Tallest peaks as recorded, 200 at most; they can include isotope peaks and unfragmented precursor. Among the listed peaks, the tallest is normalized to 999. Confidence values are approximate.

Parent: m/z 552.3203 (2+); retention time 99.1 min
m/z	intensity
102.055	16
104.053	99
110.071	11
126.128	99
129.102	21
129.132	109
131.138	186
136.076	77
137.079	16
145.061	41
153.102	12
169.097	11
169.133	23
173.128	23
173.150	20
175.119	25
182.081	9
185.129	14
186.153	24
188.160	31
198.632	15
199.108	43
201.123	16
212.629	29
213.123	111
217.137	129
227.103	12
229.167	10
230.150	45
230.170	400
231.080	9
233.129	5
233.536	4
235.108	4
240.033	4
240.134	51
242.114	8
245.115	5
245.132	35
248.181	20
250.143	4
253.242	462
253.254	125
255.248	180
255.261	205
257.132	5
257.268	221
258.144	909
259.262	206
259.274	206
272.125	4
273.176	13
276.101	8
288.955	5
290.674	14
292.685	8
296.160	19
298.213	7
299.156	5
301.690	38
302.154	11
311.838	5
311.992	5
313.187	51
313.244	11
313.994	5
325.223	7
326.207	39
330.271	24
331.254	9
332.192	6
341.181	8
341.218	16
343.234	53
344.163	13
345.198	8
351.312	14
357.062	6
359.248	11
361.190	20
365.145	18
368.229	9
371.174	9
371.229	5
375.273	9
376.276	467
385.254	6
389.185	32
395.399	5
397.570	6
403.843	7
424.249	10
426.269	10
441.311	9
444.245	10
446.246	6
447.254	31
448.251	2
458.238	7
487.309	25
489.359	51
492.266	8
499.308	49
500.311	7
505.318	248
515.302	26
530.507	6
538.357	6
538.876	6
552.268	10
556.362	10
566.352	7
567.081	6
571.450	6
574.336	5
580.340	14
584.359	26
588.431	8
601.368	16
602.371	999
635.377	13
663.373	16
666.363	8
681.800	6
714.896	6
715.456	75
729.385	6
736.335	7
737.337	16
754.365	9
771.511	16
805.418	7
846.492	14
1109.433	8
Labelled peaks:
- 102.055: immonium E
- 104.053: immonium M
- 126.128: reporter
- 129.132: reporter
- 131.138: reporter
- 145.061: b2
- 199.108: internal PE-CO
- 217.137: internal LM-CO
- 227.103: internal PE
- 230.150: a3
- 230.170: tag ion
- 240.134: b3-H2O
- 245.132: internal LM
- 258.144: b3
- 302.154: internal GLM
- 359.248: y1-NH3
- 361.190: a4
- 371.174: b4-H2O
- 376.276: y1
- 389.185: b4
- 487.309: y2-H2O
- 505.318: y2
- 584.359: y3-H2O
- 602.371: y3
- 715.456: y4
- 846.492: y5
Sequence: SGLMIPEK[TMT6plex]
Confidence: 99%
Lower-ranked matches: none found
Mods: a TMT 6/10/11-plex tag on K8 | Chemical formula: C46[13C]4H87N10[15N]O14S | Explained intensity: 57% | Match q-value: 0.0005 | Protein: 10 kDa heat shock protein, mitochondrial (MGAL_10B046844, A0A8B6GRZ3) | Position in protein: 28-35 | Observed mass: 1102.626 Da

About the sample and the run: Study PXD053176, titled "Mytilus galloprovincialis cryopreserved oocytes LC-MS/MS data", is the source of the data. Origin (species): Mytilus galloprovincialis. The peptides result from digestion with trypsin. The mass spectrometer used for acquisition was LTQ Orbitrap Elite.